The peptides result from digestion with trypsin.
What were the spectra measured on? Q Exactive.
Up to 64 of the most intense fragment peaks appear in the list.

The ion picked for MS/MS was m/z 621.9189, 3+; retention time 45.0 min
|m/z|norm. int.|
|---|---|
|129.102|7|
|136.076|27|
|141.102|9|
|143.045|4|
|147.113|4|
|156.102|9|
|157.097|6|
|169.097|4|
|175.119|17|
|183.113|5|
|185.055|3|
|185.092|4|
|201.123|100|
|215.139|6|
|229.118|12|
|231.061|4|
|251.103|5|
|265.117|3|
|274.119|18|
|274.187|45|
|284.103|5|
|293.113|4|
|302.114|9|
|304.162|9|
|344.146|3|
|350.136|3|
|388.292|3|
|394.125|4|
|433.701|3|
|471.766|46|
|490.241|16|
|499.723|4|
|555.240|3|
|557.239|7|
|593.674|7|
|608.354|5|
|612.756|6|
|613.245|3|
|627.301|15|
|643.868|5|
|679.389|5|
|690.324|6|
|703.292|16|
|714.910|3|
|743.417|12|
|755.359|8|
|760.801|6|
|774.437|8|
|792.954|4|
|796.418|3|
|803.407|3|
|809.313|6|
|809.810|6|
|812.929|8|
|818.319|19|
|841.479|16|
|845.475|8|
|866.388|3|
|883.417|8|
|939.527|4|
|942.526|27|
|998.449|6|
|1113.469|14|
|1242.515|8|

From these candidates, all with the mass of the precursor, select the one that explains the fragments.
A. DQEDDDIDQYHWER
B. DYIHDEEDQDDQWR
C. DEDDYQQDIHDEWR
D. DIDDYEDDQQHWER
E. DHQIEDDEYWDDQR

D.

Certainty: 99%
Assignments:
175.119,y_1
304.162,y_2
490.241,y_3
627.301,y_4
755.359,y_5
883.417,y_6
998.449,y_7
499.723,y_7^2
1113.469,y_8
557.239,y_8^2
1242.515,y_9
703.292,y_10^2
760.801,y_11^2
818.319,y_12^2
229.118,b_2
344.146,b_3
866.388,y_6-NH3
433.701,y_6-NH3^2
612.756,y_9-H2O^2
613.245,y_9-NH3^2
809.313,y_12-H2O^2
809.810,y_12-NH3^2
201.123,a_2
231.061,int DD
265.117,int YE-CO
293.113,int YE
394.125,int DDY
136.076,imm. Y